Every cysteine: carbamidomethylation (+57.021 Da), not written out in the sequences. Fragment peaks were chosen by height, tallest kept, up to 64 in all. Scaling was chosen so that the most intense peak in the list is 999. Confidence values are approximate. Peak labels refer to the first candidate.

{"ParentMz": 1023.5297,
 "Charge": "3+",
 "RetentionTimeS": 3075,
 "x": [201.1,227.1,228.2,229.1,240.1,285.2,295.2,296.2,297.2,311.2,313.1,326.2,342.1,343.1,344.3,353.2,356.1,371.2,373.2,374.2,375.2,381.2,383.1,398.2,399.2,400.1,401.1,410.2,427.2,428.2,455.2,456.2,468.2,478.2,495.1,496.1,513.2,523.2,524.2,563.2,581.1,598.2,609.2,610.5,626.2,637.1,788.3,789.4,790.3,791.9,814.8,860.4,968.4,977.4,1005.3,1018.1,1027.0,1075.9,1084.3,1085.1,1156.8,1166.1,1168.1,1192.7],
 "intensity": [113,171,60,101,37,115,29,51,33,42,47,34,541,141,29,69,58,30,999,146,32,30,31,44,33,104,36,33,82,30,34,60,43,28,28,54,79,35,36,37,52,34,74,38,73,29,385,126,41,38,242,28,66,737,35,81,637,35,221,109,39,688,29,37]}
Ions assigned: 227.1 b_2; 285.2 b_5^2; 326.2 y_5^2; 342.1 b_3; 356.1 y_3-NH3; 373.2 y_3; 374.2 y_3 13C; 427.2 a_4; 455.2 b_4; 609.2 b_6-NH3; 626.2 b_6; 788.3 y_6; 789.4 y_6 13C; 814.8 y_14^2; 977.4 y_17^2; 1027.0 y_18^2; 1084.3 y_19^2
Hits:
  ILDINGLYDVPVEPVRGTLTDHYDPTR, probability 0.90
Molecular formula: C137H214N36O44; Calculated monoisotopic mass: 3067.5615 Da; Explained intensity: 61%; Cleavages seen: 12 of 26; Source protein: Putative membrane protease YugP (yugP, O05248); Residues: 46-72; Organism: Bacillus subtilis; Measured neutral mass: 3067.567 Da; Residues whose order the peaks leave open: L7-Y8, P11-E13, P14-D21, Y23-D24, P25-R27

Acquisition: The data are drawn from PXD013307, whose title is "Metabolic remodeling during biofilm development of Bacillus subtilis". The sample comes from Bacillus subtilis subsp. subtilis NCIB 3610 = ATCC 6051 = DSM 10. Sample details: strain: NCIB 3610; material: pellicle biofilm cells; time: 32 h. Proteins were digested with trypsin. Spectra were acquired by HCD fragmentation. Low-resolution MS/MS; allow 0.5 m/z on fragment masses.